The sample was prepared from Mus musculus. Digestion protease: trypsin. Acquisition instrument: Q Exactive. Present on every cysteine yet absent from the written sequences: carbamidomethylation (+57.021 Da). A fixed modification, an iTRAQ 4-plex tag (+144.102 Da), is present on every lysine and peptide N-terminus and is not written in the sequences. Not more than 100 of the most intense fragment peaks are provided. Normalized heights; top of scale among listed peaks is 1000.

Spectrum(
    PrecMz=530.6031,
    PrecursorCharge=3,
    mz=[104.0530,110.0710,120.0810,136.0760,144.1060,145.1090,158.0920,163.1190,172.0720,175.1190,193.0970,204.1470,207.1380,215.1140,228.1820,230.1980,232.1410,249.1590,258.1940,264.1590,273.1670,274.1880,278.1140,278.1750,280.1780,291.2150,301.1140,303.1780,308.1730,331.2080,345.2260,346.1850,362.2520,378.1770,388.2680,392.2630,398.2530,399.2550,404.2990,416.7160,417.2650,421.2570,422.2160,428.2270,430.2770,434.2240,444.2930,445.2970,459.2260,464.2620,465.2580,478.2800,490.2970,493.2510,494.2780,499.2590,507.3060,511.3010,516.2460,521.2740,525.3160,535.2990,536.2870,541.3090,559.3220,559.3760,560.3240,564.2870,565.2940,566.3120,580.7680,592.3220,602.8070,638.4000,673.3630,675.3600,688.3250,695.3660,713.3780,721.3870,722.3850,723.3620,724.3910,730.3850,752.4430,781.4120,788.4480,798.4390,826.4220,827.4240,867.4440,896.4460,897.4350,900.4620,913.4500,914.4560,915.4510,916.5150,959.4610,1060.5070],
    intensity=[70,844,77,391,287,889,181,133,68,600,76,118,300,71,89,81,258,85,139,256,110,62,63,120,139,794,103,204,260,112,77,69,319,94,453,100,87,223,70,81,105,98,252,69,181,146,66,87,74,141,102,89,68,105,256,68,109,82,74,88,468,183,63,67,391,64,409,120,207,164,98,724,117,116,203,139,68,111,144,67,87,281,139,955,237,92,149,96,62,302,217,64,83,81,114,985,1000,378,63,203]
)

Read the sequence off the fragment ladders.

Precursor: m/z 530.6031; charge: 3+; neutral mass: 1588.787 Da.

From the C-terminus, the y series, with water plus one proton (19.018) as its origin:
y1 175.1190: +156.1012 = R
y2 232.1410: +57.0220 = G
y3 331.2080: +99.0670 = V
y4 430.2770: +99.0690 = V
y5 559.3220: +129.0450 = E
y6 673.3630: +114.0410 = N
y7 730.3850: +57.0220 = G
y8 867.4440: +137.0590 = H
Interval from the last y ion to the full peptide (MH+): 722.35 = a stretch that the mass alone does not identify

b ions: N-terminus first, starting mass one proton (1.007):
b1 308.1730: +307.1657 = Y with the terminal +144.10
b2 421.2570: +113.0840 = L/I
b3 478.2800: +57.0230 = G
b4 592.3220: +114.0420 = N
b5 723.3620: +131.0400 = M

Answer: the peptide is YIGNMHGNEVVGR, with calculated mass 1588.790 Da. The ladders do not distinguish L from I.

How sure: 0.99
Labelled peaks:
104.05  Imm-M
110.07  Imm-H
136.08  Imm-Y
145.11  intact tag
158.09  y1-NH3
175.12  y1
215.11  y2-NH3
232.14  y2
280.18  a1
301.11  int(GNE)
308.17  b1
331.21  y3
421.26  b2
430.28  y4
434.22  y8++
459.23  b7++
478.28  b3
516.25  b8++
541.31  y5-H2O
559.32  y5
580.77  b9++
592.32  b4
673.36  y6
695.37  a5
723.36  b5
730.39  y7
867.44  y8